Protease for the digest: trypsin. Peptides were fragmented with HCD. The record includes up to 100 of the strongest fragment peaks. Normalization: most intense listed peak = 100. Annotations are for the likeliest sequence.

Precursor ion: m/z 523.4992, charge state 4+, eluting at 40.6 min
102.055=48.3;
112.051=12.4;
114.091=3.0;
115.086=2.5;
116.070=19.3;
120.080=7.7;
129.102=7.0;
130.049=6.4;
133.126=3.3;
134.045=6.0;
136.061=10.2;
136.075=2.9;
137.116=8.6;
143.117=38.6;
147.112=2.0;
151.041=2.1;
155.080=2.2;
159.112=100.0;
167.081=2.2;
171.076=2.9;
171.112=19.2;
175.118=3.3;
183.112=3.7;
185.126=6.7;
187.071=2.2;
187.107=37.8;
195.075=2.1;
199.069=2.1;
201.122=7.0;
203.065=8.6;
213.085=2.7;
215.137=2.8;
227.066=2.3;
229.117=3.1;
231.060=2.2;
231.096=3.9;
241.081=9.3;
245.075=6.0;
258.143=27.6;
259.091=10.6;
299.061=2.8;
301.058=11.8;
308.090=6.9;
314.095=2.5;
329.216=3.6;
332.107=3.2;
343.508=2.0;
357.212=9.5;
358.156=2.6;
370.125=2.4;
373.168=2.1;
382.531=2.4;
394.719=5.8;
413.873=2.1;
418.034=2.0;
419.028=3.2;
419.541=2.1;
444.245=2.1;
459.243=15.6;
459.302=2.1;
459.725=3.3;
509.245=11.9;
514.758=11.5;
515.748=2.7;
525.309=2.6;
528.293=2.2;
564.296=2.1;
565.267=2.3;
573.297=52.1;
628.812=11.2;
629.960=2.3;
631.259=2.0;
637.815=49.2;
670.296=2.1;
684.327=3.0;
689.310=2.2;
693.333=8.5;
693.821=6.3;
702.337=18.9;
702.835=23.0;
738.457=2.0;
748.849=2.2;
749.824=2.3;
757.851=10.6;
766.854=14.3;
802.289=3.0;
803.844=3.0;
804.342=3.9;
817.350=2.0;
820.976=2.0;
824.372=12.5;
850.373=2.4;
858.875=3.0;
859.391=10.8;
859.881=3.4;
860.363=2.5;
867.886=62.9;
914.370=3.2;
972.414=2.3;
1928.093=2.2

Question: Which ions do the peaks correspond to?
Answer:
102.055  imm(E)
129.102  y1-H2O
143.117  int. VA-CO
147.112  y1
159.112  a2
171.112  int. VA
187.107  b2
201.122  int. EV-CO
203.065  int. SD
227.066  int. DE-H2O
229.117  int. EV
231.096  int. EE-CO
241.081  int. EE-H2O
245.075  int. DE
258.143  b3
259.091  int. EE
314.095  int. SDE-H2O
329.216  a4
332.107  int. SDE
357.212  b4
358.156  int. EEV
373.168  int. AVSD
382.531  y9+++
394.719  y6++
444.245  b5
459.243  y7++
514.758  y8-H2O++
564.296  y9-H2O++
573.297  y9++
628.812  y10-H2O++
637.815  y10++
670.296  b7-H2O
693.333  y11-H2O++
693.821  y11-NH3++
702.337  y11++
702.835  y11++ iso1
757.851  y12-H2O++
766.854  y12++
817.350  b8
824.372  y13++
858.875  y14-H2O++
867.886  y14++

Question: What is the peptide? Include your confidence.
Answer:
1. SVAVSDEEEVEEEAERRK (prob. 99%)